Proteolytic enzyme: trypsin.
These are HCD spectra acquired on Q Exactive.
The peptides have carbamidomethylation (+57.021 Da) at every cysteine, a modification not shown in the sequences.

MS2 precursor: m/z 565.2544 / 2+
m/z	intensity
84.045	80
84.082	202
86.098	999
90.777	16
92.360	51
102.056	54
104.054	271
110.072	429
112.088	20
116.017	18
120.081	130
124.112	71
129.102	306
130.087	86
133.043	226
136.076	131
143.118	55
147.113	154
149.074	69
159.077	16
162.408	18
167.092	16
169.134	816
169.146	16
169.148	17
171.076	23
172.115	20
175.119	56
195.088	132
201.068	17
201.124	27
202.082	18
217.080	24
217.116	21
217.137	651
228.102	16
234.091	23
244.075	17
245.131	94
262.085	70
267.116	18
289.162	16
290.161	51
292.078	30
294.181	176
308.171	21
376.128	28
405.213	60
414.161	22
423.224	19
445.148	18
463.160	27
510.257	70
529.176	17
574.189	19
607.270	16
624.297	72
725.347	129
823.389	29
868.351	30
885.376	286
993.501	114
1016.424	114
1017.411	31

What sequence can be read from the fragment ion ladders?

The neutral mass of the precursor (m/z 565.2544, 2+) is 1128.494 Da.

The y ladder begins at 19.018 (water plus a proton) and is read from the C-terminus:
y1 147.113: +128.095 = K
y2 294.181: +147.068 = F
y3 423.224: +129.043 = E
y4 510.257: +87.033 = S
y5 624.297: +114.040 = N
y6 725.347: +101.050 = T
y7 885.376: +160.029 = C(+57.02)
y8 1016.424: +131.048 = M
How far from the last y ion to MH+? 113.08 = L/I

The spectrum matches IMCTNSEFK, whose calculated mass is 1128.494 Da. The mass differences alone cannot distinguish L from I.

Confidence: 0.99
Labelled peaks:
86.098	imm L/I
217.137	a2
129.102	y1-H2O
885.376	y7
104.054	imm M
133.043	imm C(cam)
84.082	imm K-NH3
294.181	y2
147.113	y1
120.081	imm F
725.347	y6
1016.424	y8
245.131	b2
130.087	y1-NH3
84.045	imm E-H2O
624.297	y5
510.257	y4
262.085	internal CT
405.213	y3-H2O
102.056	imm E
292.078	internal MC
868.351	y7-NH3
376.128	internal CTN
463.160	internal CTNS
217.080	internal SE
234.091	internal CT-CO
423.224	y3
202.082	internal NS
244.075	internal CT-H2O
607.270	y5-NH3